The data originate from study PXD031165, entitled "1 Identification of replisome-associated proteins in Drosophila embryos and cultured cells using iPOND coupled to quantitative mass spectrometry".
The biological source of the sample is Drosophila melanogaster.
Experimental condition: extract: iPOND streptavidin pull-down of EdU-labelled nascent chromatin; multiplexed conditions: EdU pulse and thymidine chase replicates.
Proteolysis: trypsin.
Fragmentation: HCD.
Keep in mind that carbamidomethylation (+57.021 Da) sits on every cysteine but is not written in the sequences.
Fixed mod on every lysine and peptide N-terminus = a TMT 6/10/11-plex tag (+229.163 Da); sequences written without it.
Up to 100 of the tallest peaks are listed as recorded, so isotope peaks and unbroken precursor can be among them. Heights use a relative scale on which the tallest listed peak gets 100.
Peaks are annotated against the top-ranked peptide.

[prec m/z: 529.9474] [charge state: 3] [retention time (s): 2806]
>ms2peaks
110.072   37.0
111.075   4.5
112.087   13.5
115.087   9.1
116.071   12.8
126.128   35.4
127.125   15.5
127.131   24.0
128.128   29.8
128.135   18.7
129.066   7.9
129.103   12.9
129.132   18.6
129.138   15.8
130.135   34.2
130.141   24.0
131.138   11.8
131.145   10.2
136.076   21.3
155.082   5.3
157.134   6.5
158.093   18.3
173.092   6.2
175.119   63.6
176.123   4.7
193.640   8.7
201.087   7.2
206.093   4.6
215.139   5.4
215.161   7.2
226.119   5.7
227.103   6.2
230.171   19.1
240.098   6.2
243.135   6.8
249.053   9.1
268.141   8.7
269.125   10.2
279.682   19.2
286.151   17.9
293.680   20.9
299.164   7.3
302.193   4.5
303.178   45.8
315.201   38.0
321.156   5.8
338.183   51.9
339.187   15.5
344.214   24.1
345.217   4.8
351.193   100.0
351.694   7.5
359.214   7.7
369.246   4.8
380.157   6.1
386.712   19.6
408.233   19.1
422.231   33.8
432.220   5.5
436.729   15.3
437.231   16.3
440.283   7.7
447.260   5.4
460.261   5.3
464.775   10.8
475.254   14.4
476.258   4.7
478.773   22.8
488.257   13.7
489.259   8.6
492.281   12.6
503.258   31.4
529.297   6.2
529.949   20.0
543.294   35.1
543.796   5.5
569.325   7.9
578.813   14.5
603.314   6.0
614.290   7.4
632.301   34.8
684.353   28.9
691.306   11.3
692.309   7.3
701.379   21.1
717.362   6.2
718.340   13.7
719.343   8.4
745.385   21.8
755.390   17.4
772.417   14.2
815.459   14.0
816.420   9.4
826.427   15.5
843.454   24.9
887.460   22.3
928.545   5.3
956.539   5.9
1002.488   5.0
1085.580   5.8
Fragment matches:
| m/z | ion |
|---|---|
| 175.119 | y1 |
| 303.178 | y2 |
| 432.220 | y3 |
| 503.258 | y4 |
| 632.301 | y5 |
| 745.385 | y6 |
| 816.420 | y7 |
| 887.460 | y8 |
| 1002.488 | y9 |
| 193.640 | b1²⁺ |
| 293.680 | b3²⁺ |
| 701.379 | b4 |
| 351.193 | b4²⁺ |
| 772.417 | b5 |
| 386.712 | b5²⁺ |
| 843.454 | b6 |
| 422.231 | b6²⁺ |
| 956.539 | b7 |
| 478.773 | b7²⁺ |
| 1085.580 | b8 |
| 543.294 | b8²⁺ |
| 578.813 | b9²⁺ |
| 158.093 | y1-NH3 |
| 286.151 | y2-NH3 |
| 614.290 | y5-H2O |
| 440.283 | b2-NH3 |
| 569.325 | b3-NH3 |
| 684.353 | b4-NH3 |
| 755.390 | b5-NH3 |
| 826.427 | b6-NH3 |
| 815.459 | a6 |
| 928.545 | a7 |
| 529.949 | p³⁺ |
| 173.092 | internal AE-CO |
| 201.087 | internal AE |
| 215.139 | internal LE-CO |
| 243.135 | internal LE |
| 112.087 | R-NH3 immonium |
| 230.171 | intact tag |
| 126.128 | reporter ion |
| 127.125 | reporter ion |
| 127.131 | reporter ion |
| 128.128 | reporter ion |
| 128.135 | reporter ion |
| 129.132 | reporter ion |
| 129.138 | reporter ion |
| 130.135 | reporter ion |
| 130.141 | reporter ion |
| 131.138 | reporter ion |
| 131.145 | reporter ion |
| 176.123 | y1 13C |
| 351.694 | b4²⁺ 13C |
| 543.796 | b8²⁺ 13C |
Putative peptide: RAEDAALEAEQR (confidence 0.99)
Modifications: only the fixed ones
Elemental formula: C62[13C]4H111N20[15N]O24
Monoisotopic mass: 1586.8215 Da
Precursor error: -0.7 ppm
Matched intensity: 65%
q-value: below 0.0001